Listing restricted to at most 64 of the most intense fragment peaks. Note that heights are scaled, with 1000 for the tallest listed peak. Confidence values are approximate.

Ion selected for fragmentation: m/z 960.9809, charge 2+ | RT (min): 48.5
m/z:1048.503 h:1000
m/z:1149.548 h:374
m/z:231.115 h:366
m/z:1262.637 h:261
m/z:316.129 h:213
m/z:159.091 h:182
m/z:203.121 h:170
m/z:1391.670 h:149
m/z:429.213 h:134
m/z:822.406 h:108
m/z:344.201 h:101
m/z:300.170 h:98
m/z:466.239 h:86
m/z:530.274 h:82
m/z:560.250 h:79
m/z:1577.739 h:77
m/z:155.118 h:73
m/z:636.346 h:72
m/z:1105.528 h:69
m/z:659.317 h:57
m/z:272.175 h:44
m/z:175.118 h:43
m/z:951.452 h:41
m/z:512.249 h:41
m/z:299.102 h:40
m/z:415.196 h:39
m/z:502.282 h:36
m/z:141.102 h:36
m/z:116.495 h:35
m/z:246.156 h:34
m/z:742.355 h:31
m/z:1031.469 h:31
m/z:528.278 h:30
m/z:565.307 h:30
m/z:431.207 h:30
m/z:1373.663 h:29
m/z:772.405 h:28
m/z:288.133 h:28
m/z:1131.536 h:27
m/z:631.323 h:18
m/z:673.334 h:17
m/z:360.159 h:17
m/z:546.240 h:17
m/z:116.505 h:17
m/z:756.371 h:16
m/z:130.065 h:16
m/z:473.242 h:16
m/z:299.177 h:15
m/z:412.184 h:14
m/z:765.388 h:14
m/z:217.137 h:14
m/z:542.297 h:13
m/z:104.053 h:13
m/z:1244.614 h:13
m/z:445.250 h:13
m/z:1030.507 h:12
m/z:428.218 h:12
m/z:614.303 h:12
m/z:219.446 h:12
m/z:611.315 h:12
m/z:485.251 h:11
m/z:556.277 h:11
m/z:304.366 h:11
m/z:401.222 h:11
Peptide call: VMIWELTPEGEAVGYAR
Conf.: 0.99
Other contenders: none in contention
Calculated monoisotopic mass: 1919.9451 Da; Mass error: +1.1 ppm; Explained intensity: 86%; Observed mass: 1919.947 Da; Residues the ladder does not order: V1-M2, G14-Y15
Peak labels: 104.05 [imm. M]; 159.09 [imm. W]; 175.12 [y1]; 203.12 [a2]; 231.12 [b2]; 246.16 [y2]; 272.18 [internal IW-CO]; 288.13 [internal WE-CO]; 300.17 [internal IW]; 316.13 [internal WE]; 344.20 [b3]; 429.21 [internal IWE]; 431.21 [internal MIW]; 466.24 [y4]; 502.28 [a4]; 530.27 [b4]; 542.30 [internal IWEL]; 560.25 [internal MIWE]; 565.31 [y5]; 631.32 [a5]; 636.35 [y6]; 659.32 [b5]; 765.39 [y7]; 772.41 [b6]; 822.41 [y8]; 951.45 [y9]; 1031.47 [y10-NH3]; 1048.50 [y10]; 1131.54 [y11-H2O]; 1149.55 [y11]; 1244.61 [y12-H2O]; 1262.64 [y12]; 1373.66 [y13-H2O]; 1391.67 [y13]; 1577.74 [y14]

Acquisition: This one is from Prorocentrum donghaiense. The sample: material: cells (field phytoplankton); setting: coastal sea, dinoflagellate bloom area; extract: tryptic peptides, high-pH reversed-phase fraction. Enzyme: trypsin. The instrument was Q Exactive HF, and the fragmentation method was HCD.